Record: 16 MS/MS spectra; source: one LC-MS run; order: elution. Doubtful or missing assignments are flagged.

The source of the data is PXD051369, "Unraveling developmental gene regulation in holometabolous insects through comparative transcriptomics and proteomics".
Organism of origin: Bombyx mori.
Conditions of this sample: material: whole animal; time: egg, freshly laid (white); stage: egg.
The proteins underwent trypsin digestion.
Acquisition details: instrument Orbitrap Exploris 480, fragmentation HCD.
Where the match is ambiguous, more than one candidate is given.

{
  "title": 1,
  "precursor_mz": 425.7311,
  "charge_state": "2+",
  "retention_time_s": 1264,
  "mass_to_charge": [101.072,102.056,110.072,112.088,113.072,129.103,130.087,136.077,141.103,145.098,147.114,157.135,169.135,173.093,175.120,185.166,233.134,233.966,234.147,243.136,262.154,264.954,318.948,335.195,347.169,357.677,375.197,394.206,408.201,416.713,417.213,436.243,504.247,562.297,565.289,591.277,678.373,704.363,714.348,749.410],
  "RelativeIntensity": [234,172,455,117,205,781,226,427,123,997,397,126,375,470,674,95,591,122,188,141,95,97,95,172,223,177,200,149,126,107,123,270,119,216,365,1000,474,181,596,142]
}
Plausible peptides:
  TAIETTSK	99%
Chemical formula: C35H63N9O15
Calculated mass: 849.4444 Da
Precursor mass error: +3.9 ppm
Backbone bonds with an ion: 7 of 7
From protein: Short-chain dehydrogenase/reductase (BmSDR1, D4Q9I1)
Position in protein: 132-139
Order not fixed by the main ion series: none
Peak identities: imm. E = 102.056, y1-H2O = 129.103, y1-NH3 = 130.087, a2 = 145.098, y1 = 147.114, b2 = 173.093, y2 = 234.147, y3 = 335.195, y4 = 436.243, y5 = 565.289, y6 = 678.373, y7 = 749.410

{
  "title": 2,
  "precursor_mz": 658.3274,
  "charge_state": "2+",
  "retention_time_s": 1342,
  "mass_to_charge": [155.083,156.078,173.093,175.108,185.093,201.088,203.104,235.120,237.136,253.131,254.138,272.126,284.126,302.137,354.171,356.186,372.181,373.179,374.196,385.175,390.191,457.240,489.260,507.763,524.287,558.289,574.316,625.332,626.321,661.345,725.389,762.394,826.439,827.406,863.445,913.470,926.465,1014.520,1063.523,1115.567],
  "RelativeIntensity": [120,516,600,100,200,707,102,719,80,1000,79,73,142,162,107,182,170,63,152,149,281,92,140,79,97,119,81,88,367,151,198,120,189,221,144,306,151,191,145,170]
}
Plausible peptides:
  AETTSTVHVHPH	99%
Chemical formula: C56H86N18O19
Calculated mass: 1314.6317 Da
Precursor mass error: +6.5 ppm
Backbone bonds with an ion: 10 of 11
Peptide ends: one end was not made by the enzyme
Order not fixed by the main ion series: A1-E2
Peak identities: y1 = 156.078, a2 = 173.093, int TT-CO = 175.108, int TT-H2O = 185.093, b2 = 201.088, int TT = 203.104, y2-H2O = 235.120, int VH = 237.136, y2 = 253.131, b3-H2O = 284.126, b3 = 302.137, y3-H2O = 372.181, int HVH = 374.196, b4-H2O = 385.175, y3 = 390.191, y8(2+) = 457.240, y4 = 489.260, y9(2+) = 507.763, y10(2+) = 558.289, y5 = 626.321, y6 = 725.389, y7 = 826.439, y8 = 913.470, b9 = 926.465, y9 = 1014.520, b10 = 1063.523, y10 = 1115.567

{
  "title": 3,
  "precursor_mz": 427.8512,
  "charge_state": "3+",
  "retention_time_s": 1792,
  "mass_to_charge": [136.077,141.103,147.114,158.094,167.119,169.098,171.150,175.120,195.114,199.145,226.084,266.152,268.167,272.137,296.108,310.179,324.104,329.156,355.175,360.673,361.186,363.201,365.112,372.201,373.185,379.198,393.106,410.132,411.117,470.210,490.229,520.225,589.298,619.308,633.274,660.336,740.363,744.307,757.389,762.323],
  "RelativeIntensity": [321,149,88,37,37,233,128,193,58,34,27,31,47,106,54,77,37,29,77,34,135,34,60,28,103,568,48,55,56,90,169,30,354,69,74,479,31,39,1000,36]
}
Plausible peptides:
  RN(deam)TM(ox)EYC(cam)YK	90%
Chemical formula: C53H80N14O19S2
Calculated mass: 1280.5166 Da
Precursor mass error: +11.9 ppm
Backbone bonds with an ion: 7 of 8
Order not fixed by the main ion series: R1-N2
Peak identities: imm. Y = 136.077, y1 = 147.114, b2 = 272.137, y2 = 310.179, b3-H2O = 355.175, b3 = 373.185, y3 = 470.210, b4 = 520.225, y4 = 633.274, y5-H2O = 744.307, y5 = 762.323

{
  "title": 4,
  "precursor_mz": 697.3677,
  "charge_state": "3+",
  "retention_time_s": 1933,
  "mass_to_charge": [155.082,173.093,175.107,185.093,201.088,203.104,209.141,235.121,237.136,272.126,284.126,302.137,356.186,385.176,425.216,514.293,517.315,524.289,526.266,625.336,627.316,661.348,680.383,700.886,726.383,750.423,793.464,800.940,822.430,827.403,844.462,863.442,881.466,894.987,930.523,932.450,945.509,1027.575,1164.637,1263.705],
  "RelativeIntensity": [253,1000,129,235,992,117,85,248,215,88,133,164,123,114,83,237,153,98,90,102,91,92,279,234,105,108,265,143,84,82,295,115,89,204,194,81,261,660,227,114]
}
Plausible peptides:
  AETTSTVHVHPHLYGK(cam)QK	65%
  AETTSTVHVHPHLYGKQK(cam)	5%
  other	30%
Peak identities (first sequence): a2 = 173.093, int TT-H2O = 185.093, b2 = 201.088, int TT = 203.104, int VH-CO = 209.141, int HP = 235.121, int VH = 237.136, b3-H2O = 284.126, b3 = 302.137, b4-H2O = 385.176, int STVH = 425.216, y8(2+) = 514.293, y4 = 517.315, y5 = 680.383, y11(2+) = 700.886, y12(2+) = 750.423, y6 = 793.464, y13(2+) = 800.940, b8 = 827.403, y14(2+) = 844.462, y15(2+) = 894.987, y7 = 930.523, y16(2+) = 945.509, y8 = 1027.575, y9 = 1164.637, y10 = 1263.705

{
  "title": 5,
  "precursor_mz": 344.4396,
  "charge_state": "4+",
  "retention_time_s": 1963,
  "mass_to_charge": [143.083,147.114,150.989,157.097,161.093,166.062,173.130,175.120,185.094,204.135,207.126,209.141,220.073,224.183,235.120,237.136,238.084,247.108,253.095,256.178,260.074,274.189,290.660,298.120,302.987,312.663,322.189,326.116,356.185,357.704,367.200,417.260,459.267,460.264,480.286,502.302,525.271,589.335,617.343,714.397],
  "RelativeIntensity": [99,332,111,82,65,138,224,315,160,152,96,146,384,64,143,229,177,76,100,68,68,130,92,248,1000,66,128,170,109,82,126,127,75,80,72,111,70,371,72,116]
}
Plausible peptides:
  STVHVHPHLYGK	99%
Chemical formula: C63H95N19O16
Calculated mass: 1373.7204 Da
Precursor mass error: +6.4 ppm
Backbone bonds with an ion: 6 of 11
Peptide ends: one end was not made by the enzyme
Order not fixed by the main ion series: S1-H6
Peak identities: y1 = 147.114, a2 = 161.093, y2 = 204.135, y6(2+) = 357.704, y3 = 367.200, y4 = 480.286, y5 = 617.343, y6 = 714.397

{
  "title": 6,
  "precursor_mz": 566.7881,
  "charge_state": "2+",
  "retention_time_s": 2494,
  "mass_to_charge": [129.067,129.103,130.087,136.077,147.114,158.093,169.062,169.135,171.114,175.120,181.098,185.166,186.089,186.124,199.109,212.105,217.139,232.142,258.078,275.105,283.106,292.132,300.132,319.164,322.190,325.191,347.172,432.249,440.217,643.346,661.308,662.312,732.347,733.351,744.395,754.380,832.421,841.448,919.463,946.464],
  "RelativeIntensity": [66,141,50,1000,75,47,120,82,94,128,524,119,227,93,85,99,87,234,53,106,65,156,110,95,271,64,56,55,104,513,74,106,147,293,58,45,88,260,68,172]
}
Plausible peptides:
  YQPTPNID(cam)K	90%
Chemical formula: C50H77N13O17
Calculated mass: 1131.5560 Da
Precursor mass error: +4.9 ppm
Backbone bonds with an ion: 6 of 8
Order not fixed by the main ion series: Y1-Q2, P5-N6
Peak identities: y1-H2O = 129.103, y1-NH3 = 130.087, imm. Y = 136.077, y1 = 147.114, b2-NH3 = 275.105, b2 = 292.132, y2 = 319.164, int PNI = 325.191, y3 = 432.249, y5 = 643.346, y6 = 744.395, y7 = 841.448

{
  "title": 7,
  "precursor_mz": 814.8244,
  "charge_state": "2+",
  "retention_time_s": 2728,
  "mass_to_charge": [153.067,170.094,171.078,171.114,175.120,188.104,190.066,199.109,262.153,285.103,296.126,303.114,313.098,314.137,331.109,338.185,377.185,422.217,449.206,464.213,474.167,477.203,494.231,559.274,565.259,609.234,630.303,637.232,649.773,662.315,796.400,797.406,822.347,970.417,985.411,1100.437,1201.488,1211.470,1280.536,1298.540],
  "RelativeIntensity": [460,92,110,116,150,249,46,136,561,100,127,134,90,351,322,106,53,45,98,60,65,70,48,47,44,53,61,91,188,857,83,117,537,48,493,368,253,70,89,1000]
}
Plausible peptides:
  (ac)-AGC(cam)PTDYC(cam)PTSDSR	80%
  other	20%
Peak identities: b2-H2O = 153.067, b2 = 171.078, int PT-CO = 171.114, y1 = 175.120, int PT = 199.109, y2 = 262.153, int PTD-H2O = 296.126, a3 = 303.114, b3-H2O = 313.098, int PTD = 314.137, b3 = 331.109, y3 = 377.185, y4 = 464.213, int C(cam)PTD = 474.167, int PTDY = 477.203, y5 = 565.259, int PTDYC(cam) = 637.232, y11(2+) = 649.773, y6 = 662.315, y7 = 822.347, y8 = 985.411, y9 = 1100.437, y10 = 1201.488, y11-H2O = 1280.536, y11 = 1298.540

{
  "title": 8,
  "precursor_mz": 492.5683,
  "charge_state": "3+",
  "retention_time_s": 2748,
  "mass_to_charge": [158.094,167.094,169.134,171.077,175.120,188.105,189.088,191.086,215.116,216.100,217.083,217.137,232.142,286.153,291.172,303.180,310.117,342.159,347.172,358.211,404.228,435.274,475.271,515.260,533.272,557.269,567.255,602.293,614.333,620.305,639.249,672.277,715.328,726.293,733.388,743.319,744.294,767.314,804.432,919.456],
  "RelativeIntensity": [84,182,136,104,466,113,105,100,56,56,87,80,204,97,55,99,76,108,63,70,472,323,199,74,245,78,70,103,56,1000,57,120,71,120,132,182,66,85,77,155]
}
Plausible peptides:
  NTFH(cam)DAISETQR	70%
  other	30%
Peak identities: y1-NH3 = 158.094, y1 = 175.120, a2 = 188.105, int SE-CO = 189.088, b2 = 216.100, int SE = 217.083, y2-NH3 = 286.153, y2 = 303.180, int H(cam)D = 310.117, int FH(cam) = 342.159, y3 = 404.228, y4-H2O = 515.260, y4 = 533.272, y9(2+) = 557.269, y5-H2O = 602.293, y5 = 620.305, b5 = 672.277, b6-NH3 = 726.293, y6 = 733.388, b6 = 743.319, y7 = 804.432, y8 = 919.456

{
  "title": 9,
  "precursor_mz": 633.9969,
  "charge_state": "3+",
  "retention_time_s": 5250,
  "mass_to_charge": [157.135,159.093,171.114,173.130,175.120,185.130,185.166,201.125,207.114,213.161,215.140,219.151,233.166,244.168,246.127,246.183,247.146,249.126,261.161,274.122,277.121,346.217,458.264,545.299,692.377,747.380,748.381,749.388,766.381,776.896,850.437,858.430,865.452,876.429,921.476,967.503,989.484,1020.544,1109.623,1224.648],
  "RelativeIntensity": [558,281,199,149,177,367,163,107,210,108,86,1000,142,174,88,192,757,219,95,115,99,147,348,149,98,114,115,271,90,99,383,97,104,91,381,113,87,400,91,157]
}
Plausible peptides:
  IAYGDGVDKHT(-h2o)ELVSWK	10%
  IAYGDGVDKHTELVS(-h2o)WK	10%
  IAYGDGVDKHTE(-h2o)LVSWK	5%
  other	75%
Peak identities (first sequence): a2 = 157.135, imm. W = 159.093, b2 = 185.130, y13(2+) = 748.381, y14(2+) = 776.896, y15(2+) = 858.430, y9 = 1109.623, y10 = 1224.648

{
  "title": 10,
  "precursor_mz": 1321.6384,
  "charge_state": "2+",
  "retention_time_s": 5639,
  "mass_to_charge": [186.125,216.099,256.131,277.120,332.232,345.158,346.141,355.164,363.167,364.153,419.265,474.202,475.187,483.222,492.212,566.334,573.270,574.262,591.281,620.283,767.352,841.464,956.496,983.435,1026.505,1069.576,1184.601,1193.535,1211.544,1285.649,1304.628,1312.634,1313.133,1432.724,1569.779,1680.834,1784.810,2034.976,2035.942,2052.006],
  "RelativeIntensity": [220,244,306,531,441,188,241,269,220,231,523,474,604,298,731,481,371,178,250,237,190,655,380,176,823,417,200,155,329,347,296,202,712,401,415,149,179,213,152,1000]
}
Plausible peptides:
  QSFEVPEQQHFTDLDFQFSK(cam)K	65%
  QSFEVPEQQHFTDLDFQFSKK(cam)	10%
  other	25%
Peak identities (first sequence): b2 = 216.099, int FE = 277.120, y2 = 332.232, b3-H2O = 345.158, b3-NH3 = 346.141, int PEQ = 355.164, b3 = 363.167, int SFE = 364.153, y3 = 419.265, b4-H2O = 474.202, b4-NH3 = 475.187, int PEQQ = 483.222, b4 = 492.212, y4 = 566.334, b5-H2O = 573.270, b5 = 591.281, int PEQQH = 620.283, int PEQQHF = 767.352, y6 = 841.464, y7 = 956.496, y16(2+) = 1026.505, y8 = 1069.576, y9 = 1184.601, b10-NH3 = 1193.535, y10 = 1285.649, precursor-H2O(2+) = 1312.634, precursor-NH3(2+) = 1313.133, y11 = 1432.724, y12 = 1569.779, y16-NH3 = 2034.976, y16 = 2052.006

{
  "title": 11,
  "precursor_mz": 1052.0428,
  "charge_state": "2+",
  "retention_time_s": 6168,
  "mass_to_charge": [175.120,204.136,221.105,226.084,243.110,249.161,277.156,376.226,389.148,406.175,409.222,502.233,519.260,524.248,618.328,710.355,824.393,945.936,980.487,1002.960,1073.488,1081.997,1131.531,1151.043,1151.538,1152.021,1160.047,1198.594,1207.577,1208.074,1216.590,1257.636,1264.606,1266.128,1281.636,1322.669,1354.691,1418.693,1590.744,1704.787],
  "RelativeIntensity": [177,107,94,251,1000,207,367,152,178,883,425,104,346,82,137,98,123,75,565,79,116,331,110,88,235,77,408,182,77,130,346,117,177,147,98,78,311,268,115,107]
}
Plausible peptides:
  LYVAETAPPHIMVVDFDGK isolated at M+1	60%
  other	40%
Peak identities: y2 = 204.136, a2 = 249.161, b2 = 277.156, b3 = 376.226, y11 = 1257.636, y12 = 1354.691

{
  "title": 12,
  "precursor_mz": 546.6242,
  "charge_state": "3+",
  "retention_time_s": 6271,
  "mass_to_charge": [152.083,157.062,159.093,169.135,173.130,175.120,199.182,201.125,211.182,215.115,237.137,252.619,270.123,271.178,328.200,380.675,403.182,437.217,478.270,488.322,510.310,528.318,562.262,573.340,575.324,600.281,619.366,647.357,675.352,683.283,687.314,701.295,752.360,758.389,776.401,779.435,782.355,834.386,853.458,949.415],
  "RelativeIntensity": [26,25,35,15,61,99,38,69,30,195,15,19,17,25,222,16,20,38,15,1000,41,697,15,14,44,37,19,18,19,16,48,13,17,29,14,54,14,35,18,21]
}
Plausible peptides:
  VHID(-h2o)DITLSSPPAYK	20%
  VHIDD(-h2o)ITLSSPPAYK	20%
  other	60%
Peak identities (first sequence): b4-H2O(2+) = 215.115, b2 = 237.137, y4 = 478.270, b5 = 562.262, y5 = 575.324, a6 = 647.357, b6 = 675.352, b7-H2O = 758.389, b7 = 776.401

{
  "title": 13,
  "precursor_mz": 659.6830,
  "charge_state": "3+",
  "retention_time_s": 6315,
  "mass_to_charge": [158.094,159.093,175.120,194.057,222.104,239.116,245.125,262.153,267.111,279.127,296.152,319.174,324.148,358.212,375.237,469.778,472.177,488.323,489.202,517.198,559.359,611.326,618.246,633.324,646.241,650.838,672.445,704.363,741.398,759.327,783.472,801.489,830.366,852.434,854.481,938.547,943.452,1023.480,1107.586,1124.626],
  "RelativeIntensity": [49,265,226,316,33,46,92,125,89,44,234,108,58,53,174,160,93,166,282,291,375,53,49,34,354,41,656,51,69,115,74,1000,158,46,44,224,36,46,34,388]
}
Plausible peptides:
  IHLETFIVN(deam)GFASDINGK isolated at M+1	55%
  other	45%
Peak identities: y6 = 633.324, y7 = 704.363, b6 = 741.398, b7 = 854.481, y10 = 1023.480, b10-H2O = 1107.586

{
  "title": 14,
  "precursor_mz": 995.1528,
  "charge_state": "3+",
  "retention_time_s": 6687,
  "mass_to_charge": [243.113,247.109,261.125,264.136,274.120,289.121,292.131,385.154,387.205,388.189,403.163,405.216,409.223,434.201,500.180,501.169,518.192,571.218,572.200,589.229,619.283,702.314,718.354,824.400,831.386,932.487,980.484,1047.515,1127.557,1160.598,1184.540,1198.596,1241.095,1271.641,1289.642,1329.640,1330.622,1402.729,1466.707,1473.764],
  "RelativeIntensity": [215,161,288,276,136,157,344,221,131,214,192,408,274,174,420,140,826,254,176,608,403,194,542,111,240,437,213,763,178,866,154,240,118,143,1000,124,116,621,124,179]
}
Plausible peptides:
  QYLVLGVGTNWNGDHMAFGVNSVDSFR	90%
Chemical formula: C133H195N37O40S
Calculated mass: 2982.4083 Da
Precursor mass error: +9.5 ppm
Backbone bonds with an ion: 10 of 26
Peptide ends: one end was not made by the enzyme
Order not fixed by the main ion series: Q1-Y2, V4-G13, G19-V20, N21-D24, S25-R27
Peak identities: a2 = 264.136, b2-H2O = 274.120, b2 = 292.131, b3-H2O = 387.205, b3-NH3 = 388.189, b3 = 405.216, y3 = 409.223, y7 = 824.400, y9 = 980.484, y10 = 1127.557, y11 = 1198.596, y12 = 1329.640, b13 = 1402.729, y13 = 1466.707

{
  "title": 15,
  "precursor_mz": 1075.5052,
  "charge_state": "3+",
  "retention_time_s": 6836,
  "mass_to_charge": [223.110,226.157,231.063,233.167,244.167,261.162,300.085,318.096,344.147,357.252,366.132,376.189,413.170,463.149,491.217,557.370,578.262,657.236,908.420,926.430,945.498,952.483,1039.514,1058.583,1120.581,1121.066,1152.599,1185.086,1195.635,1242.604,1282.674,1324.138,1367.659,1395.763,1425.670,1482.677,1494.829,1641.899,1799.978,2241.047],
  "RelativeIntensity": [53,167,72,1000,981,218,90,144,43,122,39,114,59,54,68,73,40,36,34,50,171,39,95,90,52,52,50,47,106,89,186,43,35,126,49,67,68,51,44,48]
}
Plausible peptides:
  FIDDSYDEDN(-nh3)DIGTFVISHIGSEDSLLPK	70%
  other	30%
Peak identities: y2-H2O = 226.157, int DD = 231.063, a2 = 233.167, y2 = 244.167, b2 = 261.162, int DDS-H2O = 300.085, int DDS = 318.096, int IDD = 344.147, y3 = 357.252, int DSY = 366.132, b3 = 376.189, b4 = 491.217, y5 = 557.370, y9 = 945.498, y10 = 1058.583, y22(2+) = 1185.086, y11 = 1195.635, y23(2+) = 1242.604, y12 = 1282.674, y24(2+) = 1324.138, y25(2+) = 1367.659, y13 = 1395.763, y27(2+) = 1482.677, y14 = 1494.829, y15 = 1641.899, y17 = 1799.978

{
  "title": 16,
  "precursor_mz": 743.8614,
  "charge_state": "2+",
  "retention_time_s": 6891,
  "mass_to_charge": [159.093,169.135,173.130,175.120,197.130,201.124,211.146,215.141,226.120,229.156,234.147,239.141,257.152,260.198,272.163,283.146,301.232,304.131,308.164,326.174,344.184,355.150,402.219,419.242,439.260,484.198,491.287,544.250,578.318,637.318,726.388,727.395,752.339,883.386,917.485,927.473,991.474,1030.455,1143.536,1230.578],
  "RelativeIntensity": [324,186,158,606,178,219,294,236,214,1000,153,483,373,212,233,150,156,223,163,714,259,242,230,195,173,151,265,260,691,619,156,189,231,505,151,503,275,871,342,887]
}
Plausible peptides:
  (ac)-TLSLFMDMSPFR	85%
  other	15%
Chemical formula: C67H103N15O19S2
Calculated mass: 1485.6996 Da
Precursor mass error: +5.8 ppm
Backbone bonds with an ion: 8 of 11
Order not fixed by the main ion series: T1-L2, M8-S9, P10-F11
Peak identities: int LS-CO = 173.130, y1 = 175.120, int LS = 201.124, a2 = 229.156, b2-H2O = 239.141, b2 = 257.152, b3-H2O = 326.174, b3 = 344.184, y3-NH3 = 402.219, y3 = 419.242, b4-H2O = 439.260, y5 = 637.318, y6 = 752.339, y7 = 883.386, y8 = 1030.455, y9 = 1143.536, y10 = 1230.578